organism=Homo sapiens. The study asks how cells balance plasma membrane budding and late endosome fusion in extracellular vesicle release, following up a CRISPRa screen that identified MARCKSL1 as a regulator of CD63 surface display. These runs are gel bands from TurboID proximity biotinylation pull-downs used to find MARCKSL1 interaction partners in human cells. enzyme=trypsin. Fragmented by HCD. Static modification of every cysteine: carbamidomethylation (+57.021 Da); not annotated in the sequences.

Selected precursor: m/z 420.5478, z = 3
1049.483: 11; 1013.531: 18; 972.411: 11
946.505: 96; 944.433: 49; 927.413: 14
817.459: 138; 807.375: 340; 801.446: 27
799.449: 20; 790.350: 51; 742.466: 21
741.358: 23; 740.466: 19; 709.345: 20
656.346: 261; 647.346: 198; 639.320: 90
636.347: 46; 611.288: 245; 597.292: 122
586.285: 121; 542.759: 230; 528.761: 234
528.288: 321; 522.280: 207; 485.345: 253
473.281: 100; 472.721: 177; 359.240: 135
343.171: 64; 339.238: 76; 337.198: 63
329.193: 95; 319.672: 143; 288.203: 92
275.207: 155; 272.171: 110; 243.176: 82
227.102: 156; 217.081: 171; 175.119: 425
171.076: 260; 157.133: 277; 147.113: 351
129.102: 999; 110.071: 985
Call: TDPECTAPIKK
ID confidence: 0.99
Monoisotopic mass: 1258.6227 Da | Intensity explained: 31% | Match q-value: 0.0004 | Source protein: Cap-specific mRNA (nucleoside-2'-O-)-methyltransferase 1 (CMTR1, Q8N1G2) | Position in protein: 5-15 | Protein's organism: Homo sapiens | Observed mass: 1258.622 Da
Identified fragments: y1-H2O at 129.102, y1 at 147.113, y4 at 485.345, y9^2+ at 522.280, b2 at 217.081, y2 at 275.207, y7 at 817.459, y8 at 946.505, y4^2+ at 243.176, y7-H2O at 799.449